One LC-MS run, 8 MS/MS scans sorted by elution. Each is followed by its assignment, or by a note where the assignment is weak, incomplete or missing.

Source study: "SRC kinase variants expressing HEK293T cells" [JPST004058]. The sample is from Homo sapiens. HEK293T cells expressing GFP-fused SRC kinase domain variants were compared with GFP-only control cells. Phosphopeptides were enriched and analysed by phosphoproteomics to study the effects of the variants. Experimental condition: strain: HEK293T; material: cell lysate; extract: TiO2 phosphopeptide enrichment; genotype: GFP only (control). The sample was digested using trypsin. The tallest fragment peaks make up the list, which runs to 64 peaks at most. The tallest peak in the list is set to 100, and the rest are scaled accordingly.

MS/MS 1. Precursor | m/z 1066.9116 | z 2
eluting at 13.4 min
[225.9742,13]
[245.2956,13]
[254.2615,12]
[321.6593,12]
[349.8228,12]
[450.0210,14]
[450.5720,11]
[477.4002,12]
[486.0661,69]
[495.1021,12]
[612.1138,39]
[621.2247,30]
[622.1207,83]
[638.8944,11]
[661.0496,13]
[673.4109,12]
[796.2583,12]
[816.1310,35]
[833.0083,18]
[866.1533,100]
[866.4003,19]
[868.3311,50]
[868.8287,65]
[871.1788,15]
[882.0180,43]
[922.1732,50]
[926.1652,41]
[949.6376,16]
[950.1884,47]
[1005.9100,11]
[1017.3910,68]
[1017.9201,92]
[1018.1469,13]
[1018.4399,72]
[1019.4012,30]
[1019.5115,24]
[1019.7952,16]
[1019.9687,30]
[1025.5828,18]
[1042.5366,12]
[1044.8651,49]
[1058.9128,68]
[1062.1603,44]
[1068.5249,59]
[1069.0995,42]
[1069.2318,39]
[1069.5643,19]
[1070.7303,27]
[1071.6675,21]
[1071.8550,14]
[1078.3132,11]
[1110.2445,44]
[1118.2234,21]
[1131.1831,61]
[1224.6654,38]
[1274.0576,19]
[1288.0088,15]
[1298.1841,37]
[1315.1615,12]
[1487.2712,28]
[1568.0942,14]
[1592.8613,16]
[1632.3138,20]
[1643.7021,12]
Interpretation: none found
Neutral mass: 2131.809 Da

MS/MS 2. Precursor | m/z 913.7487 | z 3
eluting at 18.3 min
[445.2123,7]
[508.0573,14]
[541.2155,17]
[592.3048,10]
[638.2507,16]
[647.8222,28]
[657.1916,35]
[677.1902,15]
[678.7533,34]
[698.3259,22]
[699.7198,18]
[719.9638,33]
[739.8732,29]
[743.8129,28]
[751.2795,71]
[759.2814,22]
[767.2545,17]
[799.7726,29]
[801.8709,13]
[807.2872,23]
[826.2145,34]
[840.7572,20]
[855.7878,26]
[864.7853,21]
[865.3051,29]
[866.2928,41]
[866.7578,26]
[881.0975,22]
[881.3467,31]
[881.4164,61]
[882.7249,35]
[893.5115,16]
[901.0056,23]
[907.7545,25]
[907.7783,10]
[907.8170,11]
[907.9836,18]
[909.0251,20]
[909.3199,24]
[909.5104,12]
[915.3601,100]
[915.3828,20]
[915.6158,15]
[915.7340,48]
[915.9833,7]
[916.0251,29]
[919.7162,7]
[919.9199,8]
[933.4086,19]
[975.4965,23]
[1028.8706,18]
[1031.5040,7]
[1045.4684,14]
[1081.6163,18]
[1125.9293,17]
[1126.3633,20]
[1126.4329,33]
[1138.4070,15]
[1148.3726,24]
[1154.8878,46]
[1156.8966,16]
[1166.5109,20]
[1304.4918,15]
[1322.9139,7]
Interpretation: no reliable match
Neutral mass: 2738.224 Da

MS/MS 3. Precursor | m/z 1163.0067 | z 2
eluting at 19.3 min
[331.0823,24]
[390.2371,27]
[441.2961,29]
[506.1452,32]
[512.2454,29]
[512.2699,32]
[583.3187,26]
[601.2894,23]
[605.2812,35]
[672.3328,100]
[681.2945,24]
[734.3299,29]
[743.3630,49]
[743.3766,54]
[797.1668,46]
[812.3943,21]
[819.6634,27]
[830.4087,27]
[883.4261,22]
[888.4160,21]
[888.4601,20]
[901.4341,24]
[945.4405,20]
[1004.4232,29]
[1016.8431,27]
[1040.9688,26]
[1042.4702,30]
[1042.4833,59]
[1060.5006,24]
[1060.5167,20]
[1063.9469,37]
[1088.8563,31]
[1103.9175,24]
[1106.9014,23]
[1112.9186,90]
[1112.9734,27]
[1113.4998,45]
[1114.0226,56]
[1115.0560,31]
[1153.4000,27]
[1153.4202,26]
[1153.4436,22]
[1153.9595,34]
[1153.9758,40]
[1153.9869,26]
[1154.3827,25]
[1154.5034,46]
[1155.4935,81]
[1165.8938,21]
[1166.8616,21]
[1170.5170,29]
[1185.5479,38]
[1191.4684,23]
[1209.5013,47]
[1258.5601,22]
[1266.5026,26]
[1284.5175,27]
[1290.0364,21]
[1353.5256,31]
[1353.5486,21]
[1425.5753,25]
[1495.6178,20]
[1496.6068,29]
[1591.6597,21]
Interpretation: unidentified
Neutral mass: 2323.999 Da

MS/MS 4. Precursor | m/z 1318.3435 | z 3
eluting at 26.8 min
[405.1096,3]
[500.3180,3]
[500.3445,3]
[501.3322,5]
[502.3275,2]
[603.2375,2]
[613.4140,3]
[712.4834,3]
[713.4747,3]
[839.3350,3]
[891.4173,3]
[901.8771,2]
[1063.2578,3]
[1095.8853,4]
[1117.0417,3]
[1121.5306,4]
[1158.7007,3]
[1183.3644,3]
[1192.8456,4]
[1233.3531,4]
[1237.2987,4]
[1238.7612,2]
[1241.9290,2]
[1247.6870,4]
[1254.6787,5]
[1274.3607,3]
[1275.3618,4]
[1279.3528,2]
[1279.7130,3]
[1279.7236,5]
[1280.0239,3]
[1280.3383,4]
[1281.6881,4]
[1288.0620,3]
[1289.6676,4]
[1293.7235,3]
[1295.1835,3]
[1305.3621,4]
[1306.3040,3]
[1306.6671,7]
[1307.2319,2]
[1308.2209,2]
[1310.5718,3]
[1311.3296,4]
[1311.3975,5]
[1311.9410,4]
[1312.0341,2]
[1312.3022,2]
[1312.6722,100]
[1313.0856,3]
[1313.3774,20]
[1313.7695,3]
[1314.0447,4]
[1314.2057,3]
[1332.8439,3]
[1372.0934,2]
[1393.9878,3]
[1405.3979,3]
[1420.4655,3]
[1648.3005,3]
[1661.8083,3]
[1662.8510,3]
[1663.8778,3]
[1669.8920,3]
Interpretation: no confident match
Neutral mass: 3952.009 Da

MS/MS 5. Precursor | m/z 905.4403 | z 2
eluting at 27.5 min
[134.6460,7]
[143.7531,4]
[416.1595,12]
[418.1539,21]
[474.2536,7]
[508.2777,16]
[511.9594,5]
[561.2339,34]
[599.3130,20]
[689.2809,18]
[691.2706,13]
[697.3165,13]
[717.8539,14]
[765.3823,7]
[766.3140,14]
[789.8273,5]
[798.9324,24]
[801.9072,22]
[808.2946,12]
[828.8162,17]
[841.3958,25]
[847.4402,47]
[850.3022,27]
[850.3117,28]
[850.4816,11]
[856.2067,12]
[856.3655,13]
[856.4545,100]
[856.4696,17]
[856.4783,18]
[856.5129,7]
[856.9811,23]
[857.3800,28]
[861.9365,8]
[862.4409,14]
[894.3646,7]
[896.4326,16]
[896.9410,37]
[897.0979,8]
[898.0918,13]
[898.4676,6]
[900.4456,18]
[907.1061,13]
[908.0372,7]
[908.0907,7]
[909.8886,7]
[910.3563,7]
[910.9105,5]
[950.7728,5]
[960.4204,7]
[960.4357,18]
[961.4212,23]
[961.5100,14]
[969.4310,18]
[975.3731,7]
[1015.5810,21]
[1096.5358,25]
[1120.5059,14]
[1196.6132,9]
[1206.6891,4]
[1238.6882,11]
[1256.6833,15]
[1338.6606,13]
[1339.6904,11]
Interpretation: DRVLDDVSIRS[Phospho]PETK
Conf.: 0.30
Not ruled out: DRVLDDVSIRSPET[Phospho]K - 0.05; other - 0.65
Positional isomers that this scan does not fully resolve.
Neutral mass: 1808.866 Da
Fragment matches (first sequence):
ion	m/z
p-H3PO4^2	856.4545
p-NH3^2	896.9410
y9	1096.5358
y14-H3PO4^2	798.9324
b5	599.3130
b8	900.4456
p-H2O^2	896.4326
b6-NH3	697.3165
y4	474.2536

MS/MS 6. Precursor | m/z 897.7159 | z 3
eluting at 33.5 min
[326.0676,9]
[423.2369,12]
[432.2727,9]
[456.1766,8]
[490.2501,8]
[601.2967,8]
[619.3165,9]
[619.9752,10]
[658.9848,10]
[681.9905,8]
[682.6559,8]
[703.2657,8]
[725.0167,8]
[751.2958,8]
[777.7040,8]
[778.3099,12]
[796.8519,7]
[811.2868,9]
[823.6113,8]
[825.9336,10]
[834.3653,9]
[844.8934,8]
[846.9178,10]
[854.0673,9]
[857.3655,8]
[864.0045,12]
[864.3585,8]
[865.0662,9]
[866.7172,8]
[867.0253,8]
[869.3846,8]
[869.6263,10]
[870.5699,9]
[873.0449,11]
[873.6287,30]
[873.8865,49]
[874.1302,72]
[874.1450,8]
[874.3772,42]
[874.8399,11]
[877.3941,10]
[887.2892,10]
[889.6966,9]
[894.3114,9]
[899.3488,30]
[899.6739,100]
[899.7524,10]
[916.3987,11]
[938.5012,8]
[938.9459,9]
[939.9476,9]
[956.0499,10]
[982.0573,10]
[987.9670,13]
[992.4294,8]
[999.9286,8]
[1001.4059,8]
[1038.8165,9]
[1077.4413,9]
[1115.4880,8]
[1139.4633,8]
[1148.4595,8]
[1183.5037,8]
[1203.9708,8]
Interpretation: no peptide assigned
Neutral mass: 2690.126 Da

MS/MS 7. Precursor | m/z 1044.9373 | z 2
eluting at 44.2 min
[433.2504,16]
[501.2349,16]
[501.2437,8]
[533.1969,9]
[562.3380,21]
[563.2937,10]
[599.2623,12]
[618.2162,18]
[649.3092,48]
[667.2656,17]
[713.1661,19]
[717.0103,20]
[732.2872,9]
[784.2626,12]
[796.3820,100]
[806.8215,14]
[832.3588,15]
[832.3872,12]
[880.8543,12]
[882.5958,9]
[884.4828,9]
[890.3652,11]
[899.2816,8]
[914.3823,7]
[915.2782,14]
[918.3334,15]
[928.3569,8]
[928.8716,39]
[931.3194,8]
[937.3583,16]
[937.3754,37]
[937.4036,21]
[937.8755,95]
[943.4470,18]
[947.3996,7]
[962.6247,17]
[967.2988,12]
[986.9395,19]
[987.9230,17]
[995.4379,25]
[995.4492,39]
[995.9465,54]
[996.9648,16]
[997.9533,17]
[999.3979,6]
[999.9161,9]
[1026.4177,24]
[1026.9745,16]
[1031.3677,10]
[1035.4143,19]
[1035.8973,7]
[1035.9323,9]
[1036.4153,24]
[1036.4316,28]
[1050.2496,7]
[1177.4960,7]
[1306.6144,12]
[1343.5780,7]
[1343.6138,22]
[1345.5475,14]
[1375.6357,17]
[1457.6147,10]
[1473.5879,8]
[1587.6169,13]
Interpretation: no confident match
Neutral mass: 2087.860 Da

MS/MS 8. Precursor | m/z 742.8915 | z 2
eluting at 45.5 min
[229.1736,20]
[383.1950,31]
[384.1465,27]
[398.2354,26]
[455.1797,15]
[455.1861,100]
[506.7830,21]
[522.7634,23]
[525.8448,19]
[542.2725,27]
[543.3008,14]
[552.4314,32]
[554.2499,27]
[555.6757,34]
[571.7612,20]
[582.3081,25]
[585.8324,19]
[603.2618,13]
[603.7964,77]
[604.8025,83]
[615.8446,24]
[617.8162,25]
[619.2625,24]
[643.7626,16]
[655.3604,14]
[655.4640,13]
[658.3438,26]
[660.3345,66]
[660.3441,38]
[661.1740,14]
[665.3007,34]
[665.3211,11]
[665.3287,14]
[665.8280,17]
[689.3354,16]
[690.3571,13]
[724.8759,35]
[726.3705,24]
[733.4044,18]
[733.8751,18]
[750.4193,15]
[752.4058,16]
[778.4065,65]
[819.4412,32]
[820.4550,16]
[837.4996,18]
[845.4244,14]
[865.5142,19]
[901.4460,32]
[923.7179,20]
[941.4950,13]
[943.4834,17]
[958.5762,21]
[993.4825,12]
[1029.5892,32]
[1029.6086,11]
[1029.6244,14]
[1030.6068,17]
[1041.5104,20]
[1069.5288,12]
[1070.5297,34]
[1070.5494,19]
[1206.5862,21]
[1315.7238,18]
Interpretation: unassigned
Neutral mass: 1483.768 Da